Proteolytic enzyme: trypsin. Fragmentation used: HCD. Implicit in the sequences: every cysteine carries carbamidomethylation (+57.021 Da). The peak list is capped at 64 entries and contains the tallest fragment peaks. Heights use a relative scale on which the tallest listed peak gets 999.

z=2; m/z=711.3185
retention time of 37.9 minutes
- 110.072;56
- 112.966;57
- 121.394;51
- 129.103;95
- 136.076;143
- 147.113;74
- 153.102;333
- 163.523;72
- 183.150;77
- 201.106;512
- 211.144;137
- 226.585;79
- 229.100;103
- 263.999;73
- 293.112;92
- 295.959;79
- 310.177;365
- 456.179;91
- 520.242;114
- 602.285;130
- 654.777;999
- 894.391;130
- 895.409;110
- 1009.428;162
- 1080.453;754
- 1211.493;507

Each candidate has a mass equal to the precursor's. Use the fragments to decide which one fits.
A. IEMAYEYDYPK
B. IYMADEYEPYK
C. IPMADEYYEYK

IPMADEYYEYK, option C.

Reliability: almost certain, 99%
Assignments: {"654.777": "y10++", "1080.453": "y8+", "201.106": "int. PM-CO", "1211.493": "y9+", "310.177": "y2+", "136.076": "immonium Y", "211.144": "b2+", "602.285": "y4+", "894.391": "y6+", "229.100": "int. PM", "129.103": "y1-H2O+", "293.112": "int. EY", "456.179": "int. EYY", "183.150": "a2+", "147.113": "y1+"}